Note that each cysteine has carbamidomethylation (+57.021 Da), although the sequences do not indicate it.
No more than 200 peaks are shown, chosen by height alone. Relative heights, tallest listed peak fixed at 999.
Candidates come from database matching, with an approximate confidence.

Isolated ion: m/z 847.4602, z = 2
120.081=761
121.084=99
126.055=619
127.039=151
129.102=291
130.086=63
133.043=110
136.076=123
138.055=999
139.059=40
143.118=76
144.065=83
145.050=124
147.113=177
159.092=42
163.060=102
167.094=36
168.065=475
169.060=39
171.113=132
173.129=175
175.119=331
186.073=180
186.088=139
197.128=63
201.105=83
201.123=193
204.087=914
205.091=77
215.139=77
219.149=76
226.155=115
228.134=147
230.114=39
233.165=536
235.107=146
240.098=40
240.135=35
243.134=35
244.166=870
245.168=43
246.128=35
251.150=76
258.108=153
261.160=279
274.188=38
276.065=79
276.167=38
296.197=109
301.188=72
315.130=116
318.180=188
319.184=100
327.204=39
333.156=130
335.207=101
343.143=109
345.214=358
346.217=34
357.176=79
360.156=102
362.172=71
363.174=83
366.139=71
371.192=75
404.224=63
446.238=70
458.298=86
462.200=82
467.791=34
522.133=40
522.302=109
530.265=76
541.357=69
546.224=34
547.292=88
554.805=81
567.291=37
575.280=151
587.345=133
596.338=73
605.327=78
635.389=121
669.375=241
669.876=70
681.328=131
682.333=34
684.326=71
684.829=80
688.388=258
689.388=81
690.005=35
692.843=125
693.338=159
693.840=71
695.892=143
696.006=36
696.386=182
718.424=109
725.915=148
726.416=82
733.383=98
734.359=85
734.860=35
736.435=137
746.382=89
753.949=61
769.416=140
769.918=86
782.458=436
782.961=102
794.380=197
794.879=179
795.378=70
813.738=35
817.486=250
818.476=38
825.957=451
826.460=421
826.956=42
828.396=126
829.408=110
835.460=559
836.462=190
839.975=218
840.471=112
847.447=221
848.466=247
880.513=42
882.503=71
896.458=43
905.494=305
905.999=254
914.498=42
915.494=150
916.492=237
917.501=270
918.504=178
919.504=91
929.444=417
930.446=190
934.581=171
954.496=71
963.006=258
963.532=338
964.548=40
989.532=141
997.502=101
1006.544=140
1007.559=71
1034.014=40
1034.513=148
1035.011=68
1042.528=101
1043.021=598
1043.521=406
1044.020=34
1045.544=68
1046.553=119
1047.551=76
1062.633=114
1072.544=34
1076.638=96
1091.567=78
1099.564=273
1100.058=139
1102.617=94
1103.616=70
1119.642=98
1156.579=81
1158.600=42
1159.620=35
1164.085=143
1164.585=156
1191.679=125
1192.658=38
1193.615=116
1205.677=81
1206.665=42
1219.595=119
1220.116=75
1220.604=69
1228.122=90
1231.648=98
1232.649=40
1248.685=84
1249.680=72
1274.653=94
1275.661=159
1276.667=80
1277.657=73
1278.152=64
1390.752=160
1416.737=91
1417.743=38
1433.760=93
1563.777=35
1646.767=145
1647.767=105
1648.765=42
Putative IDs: {"LFGQELK[+43.0058]FTEITPK": 0.90}
Elemental formula: C79H124N18O23
Backbone bonds with an ion: 11 of 13
Precursor neutral mass: 1692.906 Da
Order taken from the database: L1-F2, L6-K7
Peak identities: 147.113 is y1, 244.166 is y2, 345.214 is y3, 458.298 is y4, 587.345 is y5, 688.388 is y6, 835.460 is y7, 1119.642 is y9, 1248.685 is y10, 1433.760 is y12, 261.160 is b2, 318.180 is b3, 446.238 is b4, 575.280 is b5, 1006.544 is b8, 129.102 is y1-H2O, 130.086 is y1-NH3, 226.155 is y2-H2O, 327.204 is y3-H2O, 989.532 is y8-NH3, 1102.617 is y9-NH3, 1231.648 is y10-NH3, 1416.737 is y12-NH3, 1219.595 is b10-NH3, 233.165 is a2, 547.292 is a5, 315.130 is int GQE, 333.156 is int FGQ, 371.192 is int QEL, 462.200 is int FGQE, 120.081 is imm. F, 121.084 is imm. F M+1, 245.168 is y2 M+1, 346.217 is y3 M+1, 689.388 is y6 M+1, 836.462 is y7 M+1, 1103.616 is y9-NH3 M+1, 1220.604 is b10-NH3 M+1, 1232.649 is y10-NH3 M+1, 1249.680 is y10 M+1, 1417.743 is y12-NH3 M+1

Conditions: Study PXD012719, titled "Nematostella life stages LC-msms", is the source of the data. The sample was taken from Nematostella vectensis. Protease for the digest: trypsin. How were the spectra acquired? On Q Exactive, using HCD.